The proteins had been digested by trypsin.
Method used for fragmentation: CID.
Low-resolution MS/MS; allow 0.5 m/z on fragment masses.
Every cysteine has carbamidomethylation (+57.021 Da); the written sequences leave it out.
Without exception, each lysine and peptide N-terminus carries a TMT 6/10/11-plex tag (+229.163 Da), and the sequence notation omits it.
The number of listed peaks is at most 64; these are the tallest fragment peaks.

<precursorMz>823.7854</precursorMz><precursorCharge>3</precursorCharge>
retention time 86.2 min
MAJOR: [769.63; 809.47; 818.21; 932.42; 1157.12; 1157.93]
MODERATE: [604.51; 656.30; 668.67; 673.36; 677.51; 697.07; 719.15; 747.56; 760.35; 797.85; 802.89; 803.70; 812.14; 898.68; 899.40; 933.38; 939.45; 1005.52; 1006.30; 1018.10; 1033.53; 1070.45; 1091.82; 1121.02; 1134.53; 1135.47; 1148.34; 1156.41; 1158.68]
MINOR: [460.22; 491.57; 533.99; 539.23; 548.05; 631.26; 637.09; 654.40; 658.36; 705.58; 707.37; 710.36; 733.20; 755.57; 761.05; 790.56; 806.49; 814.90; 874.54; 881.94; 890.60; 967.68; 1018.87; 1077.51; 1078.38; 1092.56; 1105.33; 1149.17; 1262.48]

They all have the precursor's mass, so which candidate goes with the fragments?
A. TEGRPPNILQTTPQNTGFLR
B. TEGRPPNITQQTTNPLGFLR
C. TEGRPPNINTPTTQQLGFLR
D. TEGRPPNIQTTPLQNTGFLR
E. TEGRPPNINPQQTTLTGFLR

Best fit: A

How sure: 0.99
Peak assignments: 707.37 = y6, 932.42 = y8, 1033.53 = y9, 1134.53 = y10, 1262.48 = y11, 899.40 = y16(2+), 1005.52 = y18(2+), 1070.45 = y19(2+), 460.22 = b2, 673.36 = b4, 548.05 = b8(2+), 604.51 = b9(2+), 668.67 = b10(2+), 719.15 = b11(2+), 769.63 = b12(2+), 881.94 = b14(2+), 939.45 = b15(2+), 1018.10 = b17(2+), 1091.82 = b18(2+), 1148.34 = b19(2+), 656.30 = b4-NH3, 1077.51 = b8-NH3, 933.38 = y8 13C